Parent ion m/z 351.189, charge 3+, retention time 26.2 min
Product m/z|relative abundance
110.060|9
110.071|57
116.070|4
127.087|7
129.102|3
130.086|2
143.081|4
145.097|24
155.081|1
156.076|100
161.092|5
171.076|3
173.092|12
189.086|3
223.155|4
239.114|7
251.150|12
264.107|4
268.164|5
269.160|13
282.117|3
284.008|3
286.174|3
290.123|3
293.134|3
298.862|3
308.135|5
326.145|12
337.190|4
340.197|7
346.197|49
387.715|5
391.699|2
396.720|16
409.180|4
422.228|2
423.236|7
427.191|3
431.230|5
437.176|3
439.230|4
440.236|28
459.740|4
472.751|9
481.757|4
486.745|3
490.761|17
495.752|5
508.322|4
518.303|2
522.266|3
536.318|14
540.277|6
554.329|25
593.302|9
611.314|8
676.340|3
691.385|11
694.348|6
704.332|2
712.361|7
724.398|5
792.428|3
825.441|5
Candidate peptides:
* ATSTHLTALH	confident
Chemical formula: C45H74N14O15
Calculated mass: 1050.5458 Da
Intensity explained: 81%
Bonds covered: 9 of 9
Neutral mass: 1050.545 Da
Matched peaks:
* 156.076 = y1
* 269.160 = y2
* 340.197 = y3
* 554.329 = y5
* 691.385 = y6
* 346.197 = y6++
* 792.428 = y7
* 396.720 = y7++
* 440.236 = y8++
* 490.761 = y9++
* 173.092 = b2
* 611.314 = b6
* 712.361 = b7
* 251.150 = y2-H2O
* 423.236 = y4-H2O
* 536.318 = y5-H2O
* 337.190 = y6-H2O++
* 387.715 = y7-H2O++
* 431.230 = y8-H2O++
* 481.757 = y9-H2O++
* 155.081 = b2-H2O
* 593.302 = b6-H2O
* 694.348 = b7-H2O
* 145.097 = a2
* 161.092 = int(TS-CO)
* 171.076 = int(TS-H2O)
* 189.086 = int(TS)
* 239.114 = int(TH)
* 268.164 = int(LTA-H2O)
* 286.174 = int(LTA)
* 308.135 = int(STH-H2O)
* 326.145 = int(STH)
* 427.191 = int(TSTH)
* 439.230 = int(STHL)
* 110.071 = Imm-H

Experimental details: Species: Homo sapiens. Ion dissociation was performed by HCD.